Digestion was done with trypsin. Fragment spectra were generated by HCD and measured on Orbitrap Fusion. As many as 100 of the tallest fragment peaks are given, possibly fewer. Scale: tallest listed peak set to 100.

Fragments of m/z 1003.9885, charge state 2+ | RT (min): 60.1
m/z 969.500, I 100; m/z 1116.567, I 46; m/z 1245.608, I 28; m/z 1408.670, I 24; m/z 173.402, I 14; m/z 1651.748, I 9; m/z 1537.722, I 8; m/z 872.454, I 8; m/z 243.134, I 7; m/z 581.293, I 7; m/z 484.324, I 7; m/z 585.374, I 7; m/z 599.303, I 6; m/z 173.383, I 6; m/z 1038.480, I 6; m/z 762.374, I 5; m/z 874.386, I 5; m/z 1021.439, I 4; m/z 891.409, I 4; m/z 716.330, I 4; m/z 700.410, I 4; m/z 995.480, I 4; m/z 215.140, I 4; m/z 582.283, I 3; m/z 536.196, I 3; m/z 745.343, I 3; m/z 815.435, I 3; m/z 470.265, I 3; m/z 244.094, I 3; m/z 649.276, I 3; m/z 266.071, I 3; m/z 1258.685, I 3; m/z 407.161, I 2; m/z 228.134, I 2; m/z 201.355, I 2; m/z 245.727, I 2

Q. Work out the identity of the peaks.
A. y_4 = 484.324, y_5 = 585.374, y_6 = 700.410, y_7 = 815.435, y_8 = 872.454, y_9 = 969.500, y_10 = 1116.567, y_11 = 1245.608, y_12 = 1408.670, y_13 = 1537.722, y_14 = 1651.748, b_2 = 243.134, b_4 = 470.265, b_5 = 599.303, b_6 = 762.374, b_7 = 891.409, b_8 = 1038.480, b_5-H2O = 581.293, b_5-NH3 = 582.283, b_6-NH3 = 745.343, b_7-NH3 = 874.386, b_8-NH3 = 1021.439, a_2 = 215.140, parent-NH3 2+ = 995.480, internal-LN = 228.134, internal-NE = 244.094, internal-NEYE = 536.196

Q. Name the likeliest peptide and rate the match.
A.
1. ELLNEYEFPGDDTPIVR: 99%

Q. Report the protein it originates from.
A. Elongation factor Tu (tuf, A0A0D8FWX0), residues 157 to 173.

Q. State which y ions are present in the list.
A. y4, y5, y6, y7, y8, y9, y10, y11, y12, y13 and y14.